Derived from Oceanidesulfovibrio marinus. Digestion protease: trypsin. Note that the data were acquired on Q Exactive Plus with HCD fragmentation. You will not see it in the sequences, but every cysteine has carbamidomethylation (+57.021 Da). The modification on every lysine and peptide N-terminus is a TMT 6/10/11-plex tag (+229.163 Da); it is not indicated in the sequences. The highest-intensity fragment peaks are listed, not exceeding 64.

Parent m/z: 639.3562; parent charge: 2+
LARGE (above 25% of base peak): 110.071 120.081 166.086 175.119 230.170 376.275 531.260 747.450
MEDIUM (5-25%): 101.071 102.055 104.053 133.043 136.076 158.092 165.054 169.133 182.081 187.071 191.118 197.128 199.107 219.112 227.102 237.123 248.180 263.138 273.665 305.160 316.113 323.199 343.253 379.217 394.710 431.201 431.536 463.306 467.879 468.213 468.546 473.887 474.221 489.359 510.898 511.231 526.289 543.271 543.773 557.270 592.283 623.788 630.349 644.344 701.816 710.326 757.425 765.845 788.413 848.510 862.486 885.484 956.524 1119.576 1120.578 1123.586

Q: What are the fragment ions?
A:
175.119 → y(1)
747.450 → y(6)
531.260 → b(3)
644.344 → b(4)
757.425 → b(5)
885.484 → b(6)
956.524 → b(7)
158.092 → y(1)-NH3
305.160 → y(2)-NH3
630.349 → p-H2O++
101.071 → imm. Q
102.055 → imm. E
120.081 → imm. F
230.170 → intact tag

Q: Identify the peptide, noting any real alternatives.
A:
#1 GEDLLQAFR | 99%

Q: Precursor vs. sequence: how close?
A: Computed m/z 639.3562, giving 0.0 ppm error.

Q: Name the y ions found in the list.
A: y1 and y6.

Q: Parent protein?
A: N-acyl amino acid synthase FeeM catalytic core domain-containing protein (E8L03_03065, A0ABX6NBJ9), residues 41 to 49; it is shared, with other genes numbering 1.

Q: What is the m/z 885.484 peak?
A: The ion b(6) accounts for m/z 885.484: the first 6 residues (GEDLLQ), charge 1+.